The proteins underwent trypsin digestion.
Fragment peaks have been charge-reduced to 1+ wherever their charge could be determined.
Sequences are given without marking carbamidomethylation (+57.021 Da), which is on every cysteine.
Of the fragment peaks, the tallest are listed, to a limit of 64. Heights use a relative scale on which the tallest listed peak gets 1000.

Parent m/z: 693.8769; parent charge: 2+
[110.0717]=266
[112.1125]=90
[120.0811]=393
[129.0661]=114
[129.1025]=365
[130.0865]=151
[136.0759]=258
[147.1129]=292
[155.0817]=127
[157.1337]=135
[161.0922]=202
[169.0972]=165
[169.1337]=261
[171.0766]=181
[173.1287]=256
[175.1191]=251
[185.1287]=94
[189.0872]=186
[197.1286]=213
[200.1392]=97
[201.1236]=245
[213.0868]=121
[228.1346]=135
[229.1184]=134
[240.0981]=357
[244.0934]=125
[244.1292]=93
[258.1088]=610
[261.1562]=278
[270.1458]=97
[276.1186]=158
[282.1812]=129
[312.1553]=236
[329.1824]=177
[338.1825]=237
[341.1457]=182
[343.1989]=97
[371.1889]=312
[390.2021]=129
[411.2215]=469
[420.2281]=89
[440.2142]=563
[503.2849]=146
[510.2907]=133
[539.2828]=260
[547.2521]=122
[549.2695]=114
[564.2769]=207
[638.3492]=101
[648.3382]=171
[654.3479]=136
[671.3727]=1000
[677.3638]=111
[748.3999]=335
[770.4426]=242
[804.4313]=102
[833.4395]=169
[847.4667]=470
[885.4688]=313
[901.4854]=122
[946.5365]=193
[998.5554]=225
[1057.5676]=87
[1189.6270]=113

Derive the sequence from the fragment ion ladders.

Neutral mass 1385.739 Da (precursor m/z 693.8769, 2+).

The y series goes from the C-terminus, and its starting value is water plus a proton (19.018):
y1 147.1129: +128.0951 = K
y2 261.1562: +114.0433 = N
y3 390.2021: +129.0459 = E
y4 503.2849: +113.0828 = L/I
y6 671.3727: +168.0878 = perhaps A + P (order unknown)
y7 770.4426: +99.0699 = V
y8 885.4688: +115.0262 = D
y9 998.5554: +113.0866 = L/I
Last y -> MH+ (whole peptide): 388.19 = a gap (residues unknown)

b ladder as read from the N-terminus, with a proton (1.007) as the base:
b2 189.0872: +188.0799 = perhaps G + M, or S + T (order unknown)
b3 276.1186: +87.0314 = S

b 276.1186 plus y 998.5554 differs from the neutral mass plus two protons by 113.08 = L/I

Sequence with mass gaps: [188.0799]SLLDV[168.0878]LENK. L = Leu or Ile.

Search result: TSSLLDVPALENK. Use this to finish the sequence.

188.0799 = TS (calculated 188.080)
168.0878 = PA (calculated 168.090)
The peptide's calculated mass is 1385.740 Da.

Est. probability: 99%
Fragment ions: 129.1025: y1-H2O; 130.0865: y1-NH3; 147.1129: y1; 161.0922: a2; 171.0766: b2-H2O; 189.0872: b2; 244.1292: y2-NH3; 258.1088: b3-H2O; 261.1562: y2; 276.1186: b3; 282.1812: int(PAL); 312.1553: int(DVP); 371.1889: b4-H2O; 390.2021: y3; 411.2215: int(PALE); 503.2849: y4; 654.3479: y6-NH3; 671.3727: y6; 770.4426: y7; 885.4688: y8; 998.5554: y9